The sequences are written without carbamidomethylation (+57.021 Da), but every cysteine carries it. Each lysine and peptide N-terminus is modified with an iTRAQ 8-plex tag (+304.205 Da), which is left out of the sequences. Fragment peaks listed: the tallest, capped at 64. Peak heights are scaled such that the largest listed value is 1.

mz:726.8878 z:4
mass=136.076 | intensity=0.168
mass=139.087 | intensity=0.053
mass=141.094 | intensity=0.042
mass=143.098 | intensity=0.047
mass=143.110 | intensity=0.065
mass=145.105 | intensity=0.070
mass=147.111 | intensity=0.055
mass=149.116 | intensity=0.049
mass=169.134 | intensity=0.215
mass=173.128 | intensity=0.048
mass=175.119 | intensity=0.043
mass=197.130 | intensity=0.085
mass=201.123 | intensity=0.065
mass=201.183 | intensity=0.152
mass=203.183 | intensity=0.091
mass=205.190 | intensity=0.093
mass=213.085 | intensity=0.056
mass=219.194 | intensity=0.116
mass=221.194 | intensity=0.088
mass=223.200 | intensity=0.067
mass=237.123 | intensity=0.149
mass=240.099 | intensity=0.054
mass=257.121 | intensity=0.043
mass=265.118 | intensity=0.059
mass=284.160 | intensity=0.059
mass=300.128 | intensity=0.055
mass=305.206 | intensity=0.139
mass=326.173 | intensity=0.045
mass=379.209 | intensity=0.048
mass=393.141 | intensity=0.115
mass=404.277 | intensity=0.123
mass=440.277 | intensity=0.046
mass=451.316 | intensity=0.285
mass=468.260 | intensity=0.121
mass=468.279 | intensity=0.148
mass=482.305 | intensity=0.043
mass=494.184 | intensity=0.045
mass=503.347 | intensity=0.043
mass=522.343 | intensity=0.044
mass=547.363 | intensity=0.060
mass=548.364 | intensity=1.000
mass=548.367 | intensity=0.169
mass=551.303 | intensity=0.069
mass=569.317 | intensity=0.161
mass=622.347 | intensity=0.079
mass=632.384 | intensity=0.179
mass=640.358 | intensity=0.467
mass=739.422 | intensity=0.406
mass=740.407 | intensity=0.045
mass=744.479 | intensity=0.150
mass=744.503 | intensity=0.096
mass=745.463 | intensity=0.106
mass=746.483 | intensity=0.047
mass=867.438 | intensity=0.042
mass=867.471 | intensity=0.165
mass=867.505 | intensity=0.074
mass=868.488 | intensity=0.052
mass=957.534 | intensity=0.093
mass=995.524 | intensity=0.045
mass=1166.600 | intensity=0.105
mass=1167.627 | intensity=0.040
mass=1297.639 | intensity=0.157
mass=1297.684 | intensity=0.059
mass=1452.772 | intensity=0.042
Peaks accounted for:
- Imm-Y, 136.076
- int(QGN), 300.128
- a1, 440.277
- y1, 451.316
- b1, 468.279
- y2, 548.367
- b2-H2O, 551.303
- b2, 569.317
- b3-H2O, 622.347
- b3, 640.358
- b4, 739.422
- y4, 744.479
- b5, 867.471
- b6, 995.524
- b8, 1166.600
- b9, 1297.639
Candidate: YTAVQQGNMAVTVTYGGDPVPK, 90%
Monoisotopic mass: 2903.5313 Da
Error: -3.1 ppm
Intensity explained: 37%
Bonds covered: 11 of 21
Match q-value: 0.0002
Species: Felis catus
Precursor neutral mass: 2903.522 Da

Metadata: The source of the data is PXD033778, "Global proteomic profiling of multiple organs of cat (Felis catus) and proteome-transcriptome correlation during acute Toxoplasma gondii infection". Sample from Felis catus. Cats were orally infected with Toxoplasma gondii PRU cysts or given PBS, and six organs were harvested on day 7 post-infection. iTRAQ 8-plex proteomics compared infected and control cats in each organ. Recorded for this sample: time: 7 days post-infection. Digestion: trypsin. Mass spectrometer: TripleTOF 5600.